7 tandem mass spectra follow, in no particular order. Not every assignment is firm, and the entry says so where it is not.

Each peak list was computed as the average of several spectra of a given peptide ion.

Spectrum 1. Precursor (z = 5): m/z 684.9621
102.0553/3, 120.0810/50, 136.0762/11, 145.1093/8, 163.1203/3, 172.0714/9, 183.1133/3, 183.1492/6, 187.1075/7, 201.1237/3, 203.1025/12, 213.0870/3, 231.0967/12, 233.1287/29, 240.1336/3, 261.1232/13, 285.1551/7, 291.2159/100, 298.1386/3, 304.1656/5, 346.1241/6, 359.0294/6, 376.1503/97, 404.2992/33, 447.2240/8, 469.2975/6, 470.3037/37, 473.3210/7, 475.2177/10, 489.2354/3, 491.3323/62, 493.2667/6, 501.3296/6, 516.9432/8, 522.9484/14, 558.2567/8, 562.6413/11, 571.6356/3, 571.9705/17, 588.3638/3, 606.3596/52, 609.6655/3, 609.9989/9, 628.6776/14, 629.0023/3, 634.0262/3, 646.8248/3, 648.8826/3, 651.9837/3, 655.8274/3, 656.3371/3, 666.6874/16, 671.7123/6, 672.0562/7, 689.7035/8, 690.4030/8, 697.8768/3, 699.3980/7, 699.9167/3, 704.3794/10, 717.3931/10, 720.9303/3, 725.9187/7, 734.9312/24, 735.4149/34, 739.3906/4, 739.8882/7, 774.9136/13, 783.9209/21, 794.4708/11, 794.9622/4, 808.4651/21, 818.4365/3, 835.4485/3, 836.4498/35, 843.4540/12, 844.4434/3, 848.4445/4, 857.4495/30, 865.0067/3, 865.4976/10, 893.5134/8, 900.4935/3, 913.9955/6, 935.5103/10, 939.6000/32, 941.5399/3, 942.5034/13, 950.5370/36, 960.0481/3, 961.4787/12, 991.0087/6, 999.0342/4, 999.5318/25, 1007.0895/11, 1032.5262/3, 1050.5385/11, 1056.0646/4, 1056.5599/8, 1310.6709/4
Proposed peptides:
#1 [+144.1021]-SRLPK[+144.1021]S[+79.9663]PPYTAFLGNLPYDVTEDSIK[+144.1021] (confidence 99%)
Identified fragments:
- 291.2159: y1+
- 376.1503: int(PYD)
- 491.3323: y3+
- 606.3596: y4+
- 120.0810: imm. F
- 470.3037: b6-H3PO4++
- 950.5370: b15-H3PO4++
- 836.4498: y6+
- 735.4149: y5+
- 404.2992: y2+
- 939.6000: b6-H3PO4+
- 857.4495: b12++
- 233.1287: int(PY-CO)
- 999.5318: b15++
- 734.9312: b11-H3PO4++
- 783.9209: b11++
- 808.4651: b12-H3PO4++
- 571.9705: b12+++
- 666.6874: b15+++
- 628.6776: b14+++
- 522.9484: b11+++
- 261.1232: int(PY)
- 774.9136: b11-H2O++
- 942.5034: b14++
- 203.1025: int(TE-CO)
- 231.0967: int(TE)
- 1050.5385: y8+
- 136.0762: imm. Y
- 1007.0895: b16-H3PO4++
- 935.5103: y7+
- 717.3931: y5-H2O+
- 704.3794: b16+++
- 475.2177: int(PYDV)
- 172.0714: int(GN)
- 145.1093: whole tag
- 893.5134: b14-H3PO4++
- 1056.5599: b16++ isotope
- 739.8882: b10-NH3++
- 285.1551: int(LGN)
- 473.3210: y3-H2O+
- 346.1241: int(TED)
- 991.0087: b15-NH3++
- 913.9955: b13++
- 501.3296: b3+
- 1056.0646: b16++
- 739.3906: b10-H2O++
- 848.4445: b12-H2O++
- 1310.6709: y10+
- 818.4365: y6-H2O+
- 655.8274: y10++
- 102.0553: imm. E
- 865.0067: b13-H3PO4++
- 629.0023: b14+++ isotope
- 1032.5262: y8-H2O+
- 646.8248: y10-H2O++
- 201.1237: int(VT)
- 697.8768: b9++
- 656.3371: y10++ isotope
- 489.2354: int(LPYD)
- 183.1133: int(VT-H2O)
- 648.8826: b9-H3PO4++
- 213.0870: int(TE-H2O)
- 609.6655: b13+++

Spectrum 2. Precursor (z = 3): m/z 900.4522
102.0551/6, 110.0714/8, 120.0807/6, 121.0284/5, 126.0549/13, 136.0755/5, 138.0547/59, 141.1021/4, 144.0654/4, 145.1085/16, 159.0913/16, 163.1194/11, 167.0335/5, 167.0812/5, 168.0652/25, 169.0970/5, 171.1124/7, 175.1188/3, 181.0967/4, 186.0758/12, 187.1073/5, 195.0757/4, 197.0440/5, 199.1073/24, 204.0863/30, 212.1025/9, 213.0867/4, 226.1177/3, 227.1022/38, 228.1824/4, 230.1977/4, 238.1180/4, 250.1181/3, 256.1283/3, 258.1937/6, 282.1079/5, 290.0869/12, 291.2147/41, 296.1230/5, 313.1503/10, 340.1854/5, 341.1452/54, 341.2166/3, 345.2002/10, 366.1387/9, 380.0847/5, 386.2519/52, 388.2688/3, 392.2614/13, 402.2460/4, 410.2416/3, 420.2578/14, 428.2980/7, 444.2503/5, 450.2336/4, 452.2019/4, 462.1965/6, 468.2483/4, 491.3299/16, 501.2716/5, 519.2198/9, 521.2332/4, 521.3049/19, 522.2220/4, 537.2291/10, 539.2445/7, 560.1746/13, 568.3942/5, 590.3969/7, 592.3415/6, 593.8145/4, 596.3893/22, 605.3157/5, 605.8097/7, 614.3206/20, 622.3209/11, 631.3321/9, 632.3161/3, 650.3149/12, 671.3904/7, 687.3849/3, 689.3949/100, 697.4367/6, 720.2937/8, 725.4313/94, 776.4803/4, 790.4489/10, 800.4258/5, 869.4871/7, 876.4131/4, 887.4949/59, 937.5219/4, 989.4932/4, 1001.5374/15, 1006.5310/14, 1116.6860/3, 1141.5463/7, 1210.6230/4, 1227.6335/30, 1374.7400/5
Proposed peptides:
#1 [+144.1021]-IQPLEPDS[+79.9663]PTGLPENPTPATEK[+144.1021] (confidence 98%)
Identified fragments:
- 689.3949: y5+
- 725.4313: b5+
- 887.4949: y7+
- 341.1452: int(PEN)
- 386.2519: b2+
- 291.2147: y1+
- 227.1022: int(EP)
- 1227.6335: y10+
- 199.1073: int(PT)
- 596.3893: b4+
- 614.3206: y10++
- 521.3049: y3+
- 145.1085: whole tag
- 1001.5374: y8+
- 1006.5310: b8-H3PO4+
- 420.2578: y2+
- 313.1503: int(NPT)
- 345.2002: y5++
- 790.4489: y6+
- 212.1025: int(NP)
- 869.4871: y7-H2O+
- 671.3904: y5-H2O+
- 539.2445: int(PENPT)
- 171.1124: int(GL)
- 605.8097: y10-NH3++
- 258.1937: b1+
- 592.3415: y4+
- 102.0551: imm. E
- 697.4367: a5+
- 169.0970: int(PA)
- 501.2716: y8++
- 1374.7400: b12-H3PO4+
- 444.2503: y7++
- 568.3942: a4+
- 605.3157: y10-H2O++
- 380.0847: int(PDS[+79.9663])
- 340.1854: int(PLE)
- 213.0867: int(PD)
- 181.0967: int(PT-H2O)
- 141.1021: int(PA-CO)
- 402.2460: y2-H2O+
- 238.1180: int(PTG-H2O)
- 230.1977: a1+
- 468.2483: int(QPLE)
- 226.1177: int(QP)
- 256.1283: int(PTG)

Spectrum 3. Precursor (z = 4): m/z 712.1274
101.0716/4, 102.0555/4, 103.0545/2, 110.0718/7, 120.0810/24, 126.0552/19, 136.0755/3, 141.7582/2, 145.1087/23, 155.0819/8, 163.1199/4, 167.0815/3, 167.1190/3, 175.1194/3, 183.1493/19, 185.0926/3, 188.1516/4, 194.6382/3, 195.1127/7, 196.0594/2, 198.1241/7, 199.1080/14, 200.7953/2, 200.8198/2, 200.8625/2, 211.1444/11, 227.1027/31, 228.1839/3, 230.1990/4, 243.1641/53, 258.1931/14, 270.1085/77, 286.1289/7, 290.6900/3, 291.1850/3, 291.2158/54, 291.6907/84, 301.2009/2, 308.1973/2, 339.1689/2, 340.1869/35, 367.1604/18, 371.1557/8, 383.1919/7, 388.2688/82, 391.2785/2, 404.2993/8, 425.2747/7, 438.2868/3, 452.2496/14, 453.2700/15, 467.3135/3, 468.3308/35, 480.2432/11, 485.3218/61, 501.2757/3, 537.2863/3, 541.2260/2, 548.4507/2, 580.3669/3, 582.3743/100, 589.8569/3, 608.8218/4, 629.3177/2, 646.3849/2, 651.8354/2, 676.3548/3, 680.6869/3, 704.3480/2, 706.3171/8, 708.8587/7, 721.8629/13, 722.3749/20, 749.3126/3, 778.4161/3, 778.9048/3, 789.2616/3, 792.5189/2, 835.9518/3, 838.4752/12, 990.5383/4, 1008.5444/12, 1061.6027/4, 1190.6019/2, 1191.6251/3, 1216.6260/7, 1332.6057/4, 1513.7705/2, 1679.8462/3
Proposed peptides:
#1 [+144.1021]-IPLPTGDTS[+79.9663]PEPELLPGDPLPPPK[+144.1021] (confidence 75%)
#2 [+144.1021]-IPLPTGDT[+79.9663]SPEPELLPGDPLPPPK[+144.1021] (confidence 15%)
Same sequence; the site is what is uncertain.
Identified fragments (first sequence):
- 582.3743: y4+
- 291.6907: y4++
- 388.2688: y2+
- 270.1085: int(PGD)
- 485.3218: y3+
- 291.2158: y1+
- 243.1641: y3++
- 468.3308: b3+
- 340.1869: int(PEL)
- 227.1027: int(PE)
- 145.1087: whole tag
- 183.1493: int(PL-CO)
- 367.1604: int(PGDP)
- 453.2700: int(PELL)
- 258.1931: b1+
- 199.1080: int(PT)
- 838.4752: b7+
- 1008.5444: b9-H3PO4+
- 480.2432: int(PGDPL)
- 211.1444: int(PL)
- 155.0819: int(PG)
- 371.1557: int(PTGD)
- 383.1919: int(LPGD)
- 195.1127: int(PP)
- 1061.6027: y9+
- 102.0555: imm. E
- 230.1990: a1+
- 167.1190: int(PP-CO)
- 467.3135: y3-H2O+
- 194.6382: y2++
- 792.5189: y6+
- 308.1973: int(PLP)

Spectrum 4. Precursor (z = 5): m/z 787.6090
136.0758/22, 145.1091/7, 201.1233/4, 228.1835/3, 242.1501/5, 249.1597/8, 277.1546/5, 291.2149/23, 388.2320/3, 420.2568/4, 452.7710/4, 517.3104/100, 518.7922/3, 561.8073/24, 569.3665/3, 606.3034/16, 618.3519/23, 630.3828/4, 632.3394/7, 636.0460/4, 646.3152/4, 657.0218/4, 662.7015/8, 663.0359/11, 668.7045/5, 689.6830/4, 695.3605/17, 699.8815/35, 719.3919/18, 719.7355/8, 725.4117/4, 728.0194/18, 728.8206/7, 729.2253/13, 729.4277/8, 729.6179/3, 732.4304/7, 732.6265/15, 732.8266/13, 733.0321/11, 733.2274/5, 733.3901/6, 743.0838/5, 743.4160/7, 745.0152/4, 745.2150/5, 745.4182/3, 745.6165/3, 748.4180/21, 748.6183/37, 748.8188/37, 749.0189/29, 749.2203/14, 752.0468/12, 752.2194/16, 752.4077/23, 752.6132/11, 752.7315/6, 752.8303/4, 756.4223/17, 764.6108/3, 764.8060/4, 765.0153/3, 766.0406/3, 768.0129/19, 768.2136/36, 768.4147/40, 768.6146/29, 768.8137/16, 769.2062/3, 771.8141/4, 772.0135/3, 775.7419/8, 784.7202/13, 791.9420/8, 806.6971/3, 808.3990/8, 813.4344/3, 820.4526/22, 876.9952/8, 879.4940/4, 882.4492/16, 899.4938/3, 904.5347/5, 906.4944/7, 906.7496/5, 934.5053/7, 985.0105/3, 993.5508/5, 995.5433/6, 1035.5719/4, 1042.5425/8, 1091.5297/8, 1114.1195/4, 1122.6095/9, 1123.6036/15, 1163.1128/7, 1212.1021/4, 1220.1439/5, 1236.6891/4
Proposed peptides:
#1 [+144.1021]-K[+144.1021]S[+79.9663]T[+79.9663]RRS[+79.9663]IRLPETIDLGALYLSMK[+144.1021]DPEK[+144.1021] (confidence 55%)
#2 [+144.1021]-K[+144.1021]S[+79.9663]TRRS[+79.9663]IRLPET[+79.9663]IDLGALYLSMK[+144.1021]DPEK[+144.1021] (confidence 25%)
#3 [+144.1021]-K[+144.1021]ST[+79.9663]RRS[+79.9663]IRLPET[+79.9663]IDLGALYLSMK[+144.1021]DPEK[+144.1021] (confidence 10%)
#4 [+144.1021]-K[+144.1021]S[+79.9663]T[+79.9663]RRSIRLPET[+79.9663]IDLGALYLSMK[+144.1021]DPEK[+144.1021] (confidence 10%)
Same sequence; the site is what is uncertain.
Identified fragments (first sequence):
- 517.3104: y3+
- 768.4147: precursor-H3PO4^5 2nd isotope
- 768.2136: precursor-H3PO4^5 isotope
- 699.8815: y9++
- 768.6146: precursor-H3PO4^5 3rd isotope
- 561.8073: y7++
- 618.3519: y8++
- 291.2149: y1+
- 820.4526: y12++
- 136.0758: imm. Y
- 768.0129: precursor-H3PO4^5
- 728.0194: b14+++
- 756.4223: y10++
- 606.3034: int(SMK[+144.1021]D)
- 784.7202: b16+++
- 1122.6095: y7+
- 1042.5425: b14-H3PO4++
- 808.3990: b17+++
- 1091.5297: b14++
- 876.9952: y13++
- 249.1597: int(LY-CO)
- 791.9420: y11++
- 1163.1128: b17-H3PO4++
- 145.1091: whole tag
- 632.3394: y4+
- 934.5053: y14++
- 277.1546: int(LY)
- 904.5347: y5+
- 242.1501: int(LGA)
- 452.7710: y5++
- 1212.1021: b17++
- 1035.5719: y6+
- 420.2568: y2+
- 201.1233: int(LS)
- 689.6830: b13+++
- 813.4344: b10-H3PO4++
- 388.2320: int(K[+144.1021]D)

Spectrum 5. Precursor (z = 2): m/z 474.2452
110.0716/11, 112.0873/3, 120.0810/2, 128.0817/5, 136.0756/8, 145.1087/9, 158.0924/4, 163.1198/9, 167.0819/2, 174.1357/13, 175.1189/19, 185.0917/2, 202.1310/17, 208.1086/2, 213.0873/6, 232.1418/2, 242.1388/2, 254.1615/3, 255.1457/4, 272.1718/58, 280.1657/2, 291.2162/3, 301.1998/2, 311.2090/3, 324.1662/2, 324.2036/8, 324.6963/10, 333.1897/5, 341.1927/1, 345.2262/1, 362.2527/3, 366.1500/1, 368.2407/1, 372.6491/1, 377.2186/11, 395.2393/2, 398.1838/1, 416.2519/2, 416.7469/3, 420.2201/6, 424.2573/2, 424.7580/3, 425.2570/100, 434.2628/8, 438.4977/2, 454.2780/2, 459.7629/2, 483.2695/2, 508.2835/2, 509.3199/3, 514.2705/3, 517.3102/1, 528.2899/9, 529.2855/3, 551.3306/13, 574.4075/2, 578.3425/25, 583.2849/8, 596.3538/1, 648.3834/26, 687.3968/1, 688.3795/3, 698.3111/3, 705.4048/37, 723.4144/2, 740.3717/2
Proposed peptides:
#1 [+144.1021]-GPPLS[+79.9663]PR (confidence 99%)
Identified fragments:
- 425.2570: precursor-H3PO4++
- 272.1718: y2+
- 648.3834: y6-H3PO4+
- 578.3425: b5-H3PO4+
- 175.1189: y1+
- 202.1310: b1+
- 551.3306: y5-H3PO4+
- 174.1357: a1+
- 324.6963: y6-H3PO4++
- 145.1087: whole tag
- 255.1457: y2-NH3+
- 158.0924: y1-NH3+
- 112.0873: imm. R-NH3
- 254.1615: y2-H2O+
- 509.3199: b4+
- 454.2780: y4-H3PO4+
- 341.1927: y3-H3PO4+
- 368.2407: a3+

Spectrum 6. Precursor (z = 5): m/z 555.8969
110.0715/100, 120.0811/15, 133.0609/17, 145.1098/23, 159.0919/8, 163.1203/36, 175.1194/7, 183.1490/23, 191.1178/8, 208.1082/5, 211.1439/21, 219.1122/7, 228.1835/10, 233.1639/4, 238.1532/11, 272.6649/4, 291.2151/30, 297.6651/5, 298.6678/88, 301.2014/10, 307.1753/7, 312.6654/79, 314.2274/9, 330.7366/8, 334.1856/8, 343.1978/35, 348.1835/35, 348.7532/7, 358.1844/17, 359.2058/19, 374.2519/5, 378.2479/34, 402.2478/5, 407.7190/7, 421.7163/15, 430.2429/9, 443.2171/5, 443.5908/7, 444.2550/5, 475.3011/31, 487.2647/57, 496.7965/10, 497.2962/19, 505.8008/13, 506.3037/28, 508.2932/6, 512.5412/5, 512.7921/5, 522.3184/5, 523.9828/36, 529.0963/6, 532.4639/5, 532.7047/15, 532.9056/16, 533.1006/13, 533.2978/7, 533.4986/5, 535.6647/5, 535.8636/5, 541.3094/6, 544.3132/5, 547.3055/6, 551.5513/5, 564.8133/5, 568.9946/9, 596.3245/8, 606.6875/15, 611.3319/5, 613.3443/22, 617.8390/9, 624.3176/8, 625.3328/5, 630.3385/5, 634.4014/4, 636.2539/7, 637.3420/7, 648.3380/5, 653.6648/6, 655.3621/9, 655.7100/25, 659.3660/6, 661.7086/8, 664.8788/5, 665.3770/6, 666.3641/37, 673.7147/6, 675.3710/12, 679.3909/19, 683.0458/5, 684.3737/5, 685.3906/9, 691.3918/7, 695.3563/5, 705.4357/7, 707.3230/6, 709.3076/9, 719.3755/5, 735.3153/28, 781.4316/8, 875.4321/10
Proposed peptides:
#1 [+144.1021]-VDAGHAFLTK[+144.1021]PPAREPASS[+79.9663]PSK[+144.1021] (confidence 90%)
#2 [+144.1021]-VDAGHAFLTK[+144.1021]PPAREPAS[+79.9663]SPSK[+144.1021] (confidence 10%)
Same sequence; the site is what is uncertain.
Identified fragments (first sequence):
- 110.0715: imm. H
- 312.6654: b5++
- 487.2647: b4+
- 348.1835: b6++
- 378.2479: y2+
- 475.3011: y3+
- 291.2151: y1+
- 145.1098: whole tag
- 359.2058: b2+
- 421.7163: b7++
- 120.0811: imm. F
- 675.3710: y12-H3PO4++
- 238.1532: y3++
- 430.2429: b3+
- 624.3176: b5+
- 596.3245: a5+
- 443.5908: b10+++
- 665.3770: b10++ isotope
- 508.2932: b12+++
- 659.3660: b16+++
- 402.2478: a3+
- 664.8788: b10++
- 695.3563: b6+
- 544.3132: y4-H3PO4+
- 683.0458: b17+++
- 648.3380: int(PPAREP)
- 272.6649: y4-H3PO4++
- 634.4014: int(FLTK[+144.1021])

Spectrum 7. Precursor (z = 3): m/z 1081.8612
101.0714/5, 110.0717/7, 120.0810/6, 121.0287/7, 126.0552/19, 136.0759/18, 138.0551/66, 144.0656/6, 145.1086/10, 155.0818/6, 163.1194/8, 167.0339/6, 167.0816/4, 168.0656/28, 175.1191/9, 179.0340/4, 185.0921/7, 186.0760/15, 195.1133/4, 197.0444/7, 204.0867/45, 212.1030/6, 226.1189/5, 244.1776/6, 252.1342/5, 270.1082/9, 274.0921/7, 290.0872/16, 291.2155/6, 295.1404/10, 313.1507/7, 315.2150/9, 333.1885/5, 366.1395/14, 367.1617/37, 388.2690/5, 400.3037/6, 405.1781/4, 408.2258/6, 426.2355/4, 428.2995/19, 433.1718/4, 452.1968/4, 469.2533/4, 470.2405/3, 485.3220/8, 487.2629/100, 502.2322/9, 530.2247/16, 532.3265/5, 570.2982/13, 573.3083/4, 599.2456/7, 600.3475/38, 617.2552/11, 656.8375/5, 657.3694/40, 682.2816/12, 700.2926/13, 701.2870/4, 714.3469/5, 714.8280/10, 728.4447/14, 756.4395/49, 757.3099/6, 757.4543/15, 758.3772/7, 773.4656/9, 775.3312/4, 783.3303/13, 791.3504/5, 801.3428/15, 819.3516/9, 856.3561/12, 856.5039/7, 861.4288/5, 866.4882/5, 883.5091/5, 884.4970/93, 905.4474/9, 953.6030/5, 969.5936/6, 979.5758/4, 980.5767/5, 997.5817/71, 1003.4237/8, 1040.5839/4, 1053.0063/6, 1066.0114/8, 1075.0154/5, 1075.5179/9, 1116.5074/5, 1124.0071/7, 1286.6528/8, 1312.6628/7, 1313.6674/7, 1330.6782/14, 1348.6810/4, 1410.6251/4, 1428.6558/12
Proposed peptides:
#1 [+144.1021]-VALGDGVQLPPGDYSTTPGGTLFSTT[+79.9663]PGGTR (confidence 95%)
Identified fragments:
- 487.2629: y5+
- 884.4970: b8+
- 997.5817: b9+
- 756.4395: b7+
- 657.3694: b6+
- 600.3475: b5+
- 367.1617: int(PPGD)
- 428.2995: b3+
- 136.0759: imm. Y
- 530.2247: int(PPGDY)
- 757.4543: b7+ isotope
- 728.4447: a7+
- 1330.6782: y14-H3PO4+
- 570.2982: y6-H3PO4+
- 856.3561: y8+
- 1428.6558: y14+
- 617.2552: int(PPGDYS)
- 714.8280: y14++
- 145.1086: whole tag
- 175.1191: y1+
- 270.1082: int(PGD)
- 1075.5179: y22-H3PO4++ isotope
- 315.2150: b2+
- 905.4474: y9-H3PO4+
- 1003.4237: y9+
- 485.3220: b4+
- 1124.0071: y22++
- 856.5039: a8+
- 313.1507: int(TPGG)
- 758.3772: y8-H3PO4+
- 244.1776: b1+
- 155.0818: int(PG)
- 212.1030: int(PGG)
- 400.3037: a3+
- 969.5936: a9+
- 120.0810: imm. F
- 1075.0154: y22-H3PO4++
- 333.1885: y3+
- 980.5767: b9-H2O+ isotope
- 101.0714: imm. Q
- 252.1342: int(PPG)
- 866.4882: b8-H2O+
- 1116.5074: y10+
- 469.2533: y5-H2O+
- 979.5758: b9-H2O+
- 426.2355: int(PGGTL)
- 433.1718: int(PGDY)
- 195.1133: int(PP)
- 573.3083: int(PGGTLF)
- 470.2405: y5-NH3+

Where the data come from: Sample from Mus musculus. Fragmentation method: HCD.